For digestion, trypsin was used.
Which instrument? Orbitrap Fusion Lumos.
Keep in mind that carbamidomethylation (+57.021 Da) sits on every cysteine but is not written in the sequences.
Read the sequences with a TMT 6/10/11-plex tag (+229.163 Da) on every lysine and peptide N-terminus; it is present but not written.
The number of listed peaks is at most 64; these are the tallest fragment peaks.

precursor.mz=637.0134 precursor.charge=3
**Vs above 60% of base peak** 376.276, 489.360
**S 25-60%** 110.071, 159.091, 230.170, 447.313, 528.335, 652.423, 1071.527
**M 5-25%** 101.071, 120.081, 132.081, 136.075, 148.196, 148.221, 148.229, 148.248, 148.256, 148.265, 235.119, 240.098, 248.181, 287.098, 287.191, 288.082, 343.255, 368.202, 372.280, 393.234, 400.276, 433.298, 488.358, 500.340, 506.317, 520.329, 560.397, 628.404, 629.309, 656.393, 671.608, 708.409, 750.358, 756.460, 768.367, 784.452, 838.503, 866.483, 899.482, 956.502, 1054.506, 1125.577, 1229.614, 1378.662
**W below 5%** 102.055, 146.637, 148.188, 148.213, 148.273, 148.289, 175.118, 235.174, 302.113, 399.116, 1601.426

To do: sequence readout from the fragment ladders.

The precursor at m/z 637.0134, charge 3+, has a neutral mass of 1908.018 Da.

y ladder, read from the C-terminal end, beginning with water plus a proton (19.018):
y1 376.276: +357.258 = K(+229.16)
y2 489.360: +113.084 = L/I
y3 652.423: +163.063 = Y
y4 838.503: +186.080 = W
y 1125.577: +287.074 = a gap (residues unknown)
Taking the last y ion from MH+ leaves 783.45 = a gap (residues unknown)

For the b series, read from the N-terminus and start from a proton (1.007):
b1 287.191: +286.184 = G with the terminal +229.16
b2 400.276: +113.085 = L/I
b3 528.335: +128.059 = Q
b4 656.393: +128.058 = Q
b5 784.452: +128.059 = Q
b6 899.482: +115.030 = maybe D
b7 956.502: +57.020 = G
b8 1071.527: +115.025 = D

Result: GLQQQ(115.030 Da)GDWYLK, incomplete where a mass is shown. Any L could be I.

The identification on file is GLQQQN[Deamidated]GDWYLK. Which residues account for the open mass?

N[Deamidated] accounts for the 115.030 gap (calc. 115.027).
The peptide's calculated mass is 1908.015 Da.

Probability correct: 99%
Assigned peaks:
101.071,imm(Q)
136.075,imm(Y)
159.091,imm(W)
230.170,whole tag
287.191,b1+
288.082,N[Deamidated]GD internal
302.113,DW internal
372.280,a2+
376.276,y1+
400.276,b2+
489.360,y2+
500.340,a3+
528.335,b3+
652.423,y3+
656.393,b4+
756.460,a5+
784.452,b5+
838.503,y4+
899.482,b6+
956.502,b7+
1054.506,b8-NH3+
1071.527,b8+
1125.577,y7+